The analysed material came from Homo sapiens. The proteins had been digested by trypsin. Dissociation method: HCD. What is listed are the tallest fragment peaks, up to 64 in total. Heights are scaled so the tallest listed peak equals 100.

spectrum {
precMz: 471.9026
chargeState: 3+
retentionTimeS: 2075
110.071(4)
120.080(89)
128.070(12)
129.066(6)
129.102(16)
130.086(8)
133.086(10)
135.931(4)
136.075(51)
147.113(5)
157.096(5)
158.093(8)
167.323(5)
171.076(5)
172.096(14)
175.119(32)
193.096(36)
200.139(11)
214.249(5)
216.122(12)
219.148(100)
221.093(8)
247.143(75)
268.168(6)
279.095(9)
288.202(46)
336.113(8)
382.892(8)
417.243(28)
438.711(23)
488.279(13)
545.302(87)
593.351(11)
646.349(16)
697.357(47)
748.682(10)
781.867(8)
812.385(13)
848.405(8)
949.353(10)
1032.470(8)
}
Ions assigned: y1 +R at 175.119 | y2 +L at 288.202 | y3 +E at 417.243 | y4 +A at 488.279 | y5 +G at 545.302 | y6 +T at 646.349 | y8 +N(+0.98)S at 848.405 | b2 +VF at 247.143 | y1-NH3 at 158.093 | a2 at 219.148 | internal GA at 129.066 | internal VG-CO at 129.102 | internal VG at 157.096 | internal GY-CO at 193.096 | internal GY at 221.093 | internal YN(+0.98) at 279.095 | Imm-F at 120.080 | Imm-Y at 136.075
Possible identities:
#1 VFVGYN(+0.98)STGAELR (confident)
Calculated mass: 1412.6936 Da | Error: -5.4 ppm | Explained intensity: 72% | Bond coverage: 8 of 12 | Protein: Synaptotagmin-1 (SYT1, P21579) | Taxon: Homo sapiens | Precursor neutral mass: 1412.686 Da | Order taken from the database: V1-F2, V3-Y5, N6-S7